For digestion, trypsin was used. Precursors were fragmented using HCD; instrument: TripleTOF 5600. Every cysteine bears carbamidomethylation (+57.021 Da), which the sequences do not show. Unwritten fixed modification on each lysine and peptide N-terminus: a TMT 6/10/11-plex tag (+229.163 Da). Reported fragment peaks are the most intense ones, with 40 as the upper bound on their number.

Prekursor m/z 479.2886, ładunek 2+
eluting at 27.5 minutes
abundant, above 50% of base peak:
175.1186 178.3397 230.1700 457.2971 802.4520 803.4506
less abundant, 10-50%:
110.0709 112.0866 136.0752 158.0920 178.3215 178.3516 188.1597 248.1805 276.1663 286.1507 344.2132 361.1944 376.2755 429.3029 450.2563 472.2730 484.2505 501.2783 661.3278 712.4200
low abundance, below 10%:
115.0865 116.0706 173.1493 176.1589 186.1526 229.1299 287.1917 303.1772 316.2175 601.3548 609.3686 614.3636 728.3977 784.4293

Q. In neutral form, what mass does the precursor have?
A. 956.563 Da, i.e. (m/z − 1.00728) × 2.

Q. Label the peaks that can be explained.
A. immonium R-NH3 (112.0866); y1-NH3 (158.0920); y1 (175.1186); y2-NH3 (229.1299); intact tag (230.1700); y3-NH3 (286.1507); y3 (303.1772); a1 (316.2175); b1 (344.2132); a2 (429.3029); b2 (457.2971); y5-NH3 (484.2505); y5 (501.2783); y6 (614.3636); b5 (712.4200)

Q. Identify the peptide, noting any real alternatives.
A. NLPTGAR
Reliability: 95%

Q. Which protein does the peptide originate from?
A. Myosin-binding protein C, fast-type (MYBPC2, Q14324), residues 800 to 806.

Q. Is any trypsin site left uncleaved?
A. No missed sites.

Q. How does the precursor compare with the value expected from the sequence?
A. A theoretical m/z of 479.2876 puts the error at +2.1 ppm.

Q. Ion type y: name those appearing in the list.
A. y1, y3, y5 and y6.